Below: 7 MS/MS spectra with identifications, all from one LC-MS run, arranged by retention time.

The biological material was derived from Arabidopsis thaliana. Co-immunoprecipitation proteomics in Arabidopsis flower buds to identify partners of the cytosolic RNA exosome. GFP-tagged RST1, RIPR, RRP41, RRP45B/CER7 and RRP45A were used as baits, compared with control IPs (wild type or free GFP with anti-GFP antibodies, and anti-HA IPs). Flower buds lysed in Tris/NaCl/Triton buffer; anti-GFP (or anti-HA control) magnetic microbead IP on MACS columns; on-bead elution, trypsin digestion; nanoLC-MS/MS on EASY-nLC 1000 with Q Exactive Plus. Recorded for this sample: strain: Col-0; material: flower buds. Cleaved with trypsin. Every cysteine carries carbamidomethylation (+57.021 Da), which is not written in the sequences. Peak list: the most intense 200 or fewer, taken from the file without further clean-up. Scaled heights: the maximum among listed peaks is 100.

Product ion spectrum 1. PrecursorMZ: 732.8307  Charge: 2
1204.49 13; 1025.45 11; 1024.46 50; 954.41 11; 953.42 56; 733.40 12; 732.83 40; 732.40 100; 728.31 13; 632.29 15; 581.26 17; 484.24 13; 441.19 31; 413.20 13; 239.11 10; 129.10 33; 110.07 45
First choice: AMTHASFSQENNK
Probability correct: 0.90
Mods: none
What each peak is:
H immonium 110.07
y_1-H2O 129.10
TH internal 239.11
b_4 441.19
y_10++ 581.26
y_5 632.29
b_7-H2O 728.31
precursor++ 732.83
y_8 953.42
y_9 1024.46
b_11 1204.49

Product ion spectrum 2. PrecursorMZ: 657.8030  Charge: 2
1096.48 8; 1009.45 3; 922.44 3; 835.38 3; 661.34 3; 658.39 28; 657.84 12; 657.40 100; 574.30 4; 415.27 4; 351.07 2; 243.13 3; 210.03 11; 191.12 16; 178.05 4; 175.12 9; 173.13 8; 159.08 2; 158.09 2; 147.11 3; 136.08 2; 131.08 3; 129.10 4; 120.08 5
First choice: AFSSSSSSPAMQK
Probability correct: 0.99
Mods: none
What each peak is:
F immonium 120.08
y_1-H2O 129.10
y_1 147.11
a_2 191.12
y_5 574.30
y_6 661.34
y_8 835.38
y_9 922.44
y_10 1009.45
y_11 1096.48

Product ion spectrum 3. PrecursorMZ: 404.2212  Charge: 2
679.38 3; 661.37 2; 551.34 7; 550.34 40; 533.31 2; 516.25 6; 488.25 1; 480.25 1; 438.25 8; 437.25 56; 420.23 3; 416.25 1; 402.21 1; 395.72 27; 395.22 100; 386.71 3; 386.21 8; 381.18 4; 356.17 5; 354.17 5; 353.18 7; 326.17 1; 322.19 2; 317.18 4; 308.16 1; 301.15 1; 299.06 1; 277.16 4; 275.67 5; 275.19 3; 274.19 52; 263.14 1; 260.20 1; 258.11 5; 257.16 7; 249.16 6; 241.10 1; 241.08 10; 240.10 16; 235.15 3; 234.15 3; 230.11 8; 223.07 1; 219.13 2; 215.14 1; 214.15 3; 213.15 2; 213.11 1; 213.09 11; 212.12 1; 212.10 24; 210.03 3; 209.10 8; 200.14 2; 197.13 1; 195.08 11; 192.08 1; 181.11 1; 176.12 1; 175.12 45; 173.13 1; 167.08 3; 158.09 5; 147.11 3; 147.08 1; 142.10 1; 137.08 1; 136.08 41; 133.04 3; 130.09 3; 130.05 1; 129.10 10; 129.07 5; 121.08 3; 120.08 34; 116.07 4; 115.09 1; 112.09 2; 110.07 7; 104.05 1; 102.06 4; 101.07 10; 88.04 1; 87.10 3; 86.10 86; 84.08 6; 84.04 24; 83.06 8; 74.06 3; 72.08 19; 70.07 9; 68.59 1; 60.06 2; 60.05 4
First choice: EAGLYVR
Probability correct: 0.90
Mods: none
What each peak is:
V immonium 72.08
E-H2O immonium 84.04
L/I immonium 86.10
L/I immonium M+1 87.10
AG-CO internal 101.07
a_1 102.06
R-NH3 immonium 112.09
AG internal 129.07
Y immonium 136.08
Y immonium M+1 137.08
y_1-NH3 158.09
y_1 175.12
y_1 M+1 176.12
a_3 230.11
YV-CO internal 235.15
b_3-H2O 240.10
b_3-H2O M+1 241.10
LY-CO internal 249.16
y_2-NH3 257.16
b_3 258.11
YV internal 263.14
y_2 274.19
y_2 M+1 275.19
y_4++ 275.67
LY internal 277.16
b_4-H2O 353.18
precursor-H2O++ 395.22
precursor-H2O++ M+1 395.72
y_3-NH3 420.23
y_3 437.25
y_3 M+1 438.25
b_5-H2O 516.25
y_4-NH3 533.31
y_4 550.34
y_4 M+1 551.34
y_6-NH3 661.37

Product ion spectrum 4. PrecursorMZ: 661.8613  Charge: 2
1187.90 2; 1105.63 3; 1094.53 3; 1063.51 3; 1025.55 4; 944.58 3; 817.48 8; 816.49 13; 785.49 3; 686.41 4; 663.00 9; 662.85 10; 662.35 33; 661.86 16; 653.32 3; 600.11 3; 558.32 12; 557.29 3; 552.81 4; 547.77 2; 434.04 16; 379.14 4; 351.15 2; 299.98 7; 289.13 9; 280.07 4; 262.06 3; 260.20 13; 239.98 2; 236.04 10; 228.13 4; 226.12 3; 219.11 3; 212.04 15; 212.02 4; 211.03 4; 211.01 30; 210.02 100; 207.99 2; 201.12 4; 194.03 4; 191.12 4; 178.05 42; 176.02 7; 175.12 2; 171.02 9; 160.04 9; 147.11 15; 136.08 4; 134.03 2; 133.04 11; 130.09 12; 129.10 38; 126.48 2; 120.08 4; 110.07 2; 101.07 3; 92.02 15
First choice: AFCKGASEIVLK
Probability correct: 0.90
Mods: only the fixed ones
What each peak is:
F immonium 120.08
y_1-H2O 129.10
y_1-NH3 130.09
C(cam) immonium 133.04
y_1 147.11
a_2 191.12
b_2 219.11
y_2 260.20
a_3 351.15
b_3 379.14
y_10++ 552.81
precursor++ 661.86
y_8 816.49
y_9 944.58
b_10 1063.51

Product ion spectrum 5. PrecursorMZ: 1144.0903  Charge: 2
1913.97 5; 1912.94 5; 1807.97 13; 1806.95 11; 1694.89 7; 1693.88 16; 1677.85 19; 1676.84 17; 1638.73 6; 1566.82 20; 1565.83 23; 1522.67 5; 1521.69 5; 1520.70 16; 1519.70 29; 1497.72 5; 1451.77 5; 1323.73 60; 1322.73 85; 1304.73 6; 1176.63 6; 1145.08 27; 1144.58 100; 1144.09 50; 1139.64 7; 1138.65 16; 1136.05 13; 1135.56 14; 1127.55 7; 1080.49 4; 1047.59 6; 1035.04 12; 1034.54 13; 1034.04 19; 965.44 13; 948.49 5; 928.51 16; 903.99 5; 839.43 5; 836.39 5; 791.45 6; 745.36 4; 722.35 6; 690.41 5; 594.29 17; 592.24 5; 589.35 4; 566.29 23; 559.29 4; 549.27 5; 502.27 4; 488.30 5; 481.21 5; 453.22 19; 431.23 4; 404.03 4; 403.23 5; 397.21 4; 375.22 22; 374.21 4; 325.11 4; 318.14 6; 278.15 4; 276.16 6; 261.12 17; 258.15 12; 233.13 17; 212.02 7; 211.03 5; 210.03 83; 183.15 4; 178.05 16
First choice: YGPYLQNEPSPLHTTTIVEK
Probability correct: 0.90
Mods: none
What each peak is:
PY-CO internal 233.13
y_2-H2O 258.15
PY internal 261.12
y_2 276.16
b_3 318.14
PYL internal 374.21
y_3 375.22
GPYL internal 431.23
a_4 453.22
b_4 481.21
y_4 488.30
PYLQ internal 502.27
a_5 566.29
y_5 589.35
b_5 594.29
y_6 690.41
b_6 722.35
y_7 791.45
b_7 836.39
y_16++ 903.99
y_8 928.51
b_8 965.44
y_18++ 1034.04
y_18++ M+1 1034.54
y_18++ M+2 1035.04
precursor-NH3++ 1135.56
y_10 1138.65
precursor++ 1144.09
precursor++ M+1 1144.58
precursor++ M+2 1145.08
y_12-H2O 1304.73
y_12 1322.73
y_12 M+1 1323.73
y_13 1451.77
y_14 1565.83
y_14 M+1 1566.82
y_15-NH3 1676.84
y_15-NH3 M+1 1677.85
y_15 1693.88
y_15 M+1 1694.89
y_16 1806.95
b_17 1912.94

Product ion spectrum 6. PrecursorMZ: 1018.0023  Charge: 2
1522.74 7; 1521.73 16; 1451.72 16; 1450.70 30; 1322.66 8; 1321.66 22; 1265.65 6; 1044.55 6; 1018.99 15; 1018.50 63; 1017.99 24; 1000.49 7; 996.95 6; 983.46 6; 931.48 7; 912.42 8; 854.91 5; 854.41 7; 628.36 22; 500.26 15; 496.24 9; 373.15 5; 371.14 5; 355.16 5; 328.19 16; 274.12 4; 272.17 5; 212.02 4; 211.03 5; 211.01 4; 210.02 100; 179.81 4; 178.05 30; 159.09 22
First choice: LVDWAEGGYLTSDKPMPR
Probability correct: 0.99
Mods: none
What each peak is:
W immonium 159.09
y_2 272.17
b_3 328.19
DWA internal 373.15
y_4 500.26
y_5 628.36
y_15++ 854.41
y_15++ M+1 854.91
y_9 1044.55
y_12 1321.66
y_12 M+1 1322.66
y_13 1450.70
y_14 1521.73
y_14 M+1 1522.74

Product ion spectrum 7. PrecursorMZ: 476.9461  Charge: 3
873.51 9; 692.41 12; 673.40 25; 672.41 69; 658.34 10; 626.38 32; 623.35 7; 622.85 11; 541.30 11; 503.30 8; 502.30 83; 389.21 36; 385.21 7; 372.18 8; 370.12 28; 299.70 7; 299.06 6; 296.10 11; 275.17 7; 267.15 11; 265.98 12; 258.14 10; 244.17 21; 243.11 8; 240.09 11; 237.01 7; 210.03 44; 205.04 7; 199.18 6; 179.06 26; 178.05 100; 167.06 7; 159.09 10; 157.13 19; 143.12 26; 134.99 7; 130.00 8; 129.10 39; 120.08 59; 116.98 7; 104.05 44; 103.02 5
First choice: IKLGDVMGILNQK
Probability correct: 0.90
Mods: none
What each peak is:
M immonium 104.05
y_1-H2O 129.10
y_2-NH3 258.14
y_2 275.17
y_3-NH3 372.18
LGDV internal 385.21
y_3 389.21
y_4 502.30
y_4 M+1 503.30
b_6 626.38
y_6 672.41